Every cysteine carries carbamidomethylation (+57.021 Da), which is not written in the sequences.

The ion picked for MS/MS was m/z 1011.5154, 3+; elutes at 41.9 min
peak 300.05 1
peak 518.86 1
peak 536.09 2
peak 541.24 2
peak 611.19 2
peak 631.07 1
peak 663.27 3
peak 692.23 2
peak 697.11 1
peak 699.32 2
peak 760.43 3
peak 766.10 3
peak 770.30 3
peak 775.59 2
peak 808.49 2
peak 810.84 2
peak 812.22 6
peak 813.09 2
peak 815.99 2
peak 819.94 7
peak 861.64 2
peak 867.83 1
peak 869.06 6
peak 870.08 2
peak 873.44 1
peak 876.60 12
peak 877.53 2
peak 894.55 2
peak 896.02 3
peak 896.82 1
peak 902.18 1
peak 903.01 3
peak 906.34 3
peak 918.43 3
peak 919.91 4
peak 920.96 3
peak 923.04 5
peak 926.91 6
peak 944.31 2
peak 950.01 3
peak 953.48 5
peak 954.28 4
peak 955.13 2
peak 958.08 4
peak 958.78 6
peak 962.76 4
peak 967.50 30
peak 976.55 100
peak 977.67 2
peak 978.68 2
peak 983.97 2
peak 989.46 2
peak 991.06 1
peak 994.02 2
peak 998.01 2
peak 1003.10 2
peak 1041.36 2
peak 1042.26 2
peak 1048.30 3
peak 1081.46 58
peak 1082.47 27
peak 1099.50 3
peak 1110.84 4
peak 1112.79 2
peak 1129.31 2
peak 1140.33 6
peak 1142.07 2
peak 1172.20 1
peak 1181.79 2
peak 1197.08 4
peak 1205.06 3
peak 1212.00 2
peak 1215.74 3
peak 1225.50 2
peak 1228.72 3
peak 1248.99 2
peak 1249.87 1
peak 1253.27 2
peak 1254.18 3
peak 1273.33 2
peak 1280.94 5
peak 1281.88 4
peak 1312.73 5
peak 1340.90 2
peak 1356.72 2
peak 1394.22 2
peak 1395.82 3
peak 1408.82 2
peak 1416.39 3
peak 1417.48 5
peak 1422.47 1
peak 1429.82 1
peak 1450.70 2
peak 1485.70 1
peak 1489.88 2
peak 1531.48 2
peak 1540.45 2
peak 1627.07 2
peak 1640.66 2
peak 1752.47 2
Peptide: GYAEDYLGEKVDKAVITVPAYFNDAQR, probability 0.90
Modifications: none
Formula: C137H206N34O44
Error: +10.4 ppm
Explained intensity: 49%
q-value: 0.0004
From protein: Chaperone protein DnaK (dnaK, A0A2T5ILN3)
Residues: 100-126
Species: Trichococcus patagoniensis
Residues whose order the peaks leave open: G1-D5, Y6-L7, G8-V11, D12-A14, P19-Y21, N23-R27
Ions assigned: y9+ (1081.46); b5+ (536.09); b7+ (812.22); b11+ (1225.50); b14++ (770.30); b15++ (819.94); b16++ (876.60); b17++ (926.91); b18++ (976.55); b21++ (1142.07); b22++ (1215.74); b18-H2O++ or y8-NH3+ (967.50); b7+ isotope (813.09)

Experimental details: In terms of species, the sample is from Trichococcus patagoniensis. Recorded for this sample: strain: DSM 18806T; material: cells; treatment: growth at 30 °C; extract: French press lysate, in-gel tryptic digest; fraction: gel slice b. Proteins were cut into peptides with trypsin. The instrument in this experiment was LTQ Orbitrap; ions were fragmented by CID. Fragment tolerance: 0.5 m/z.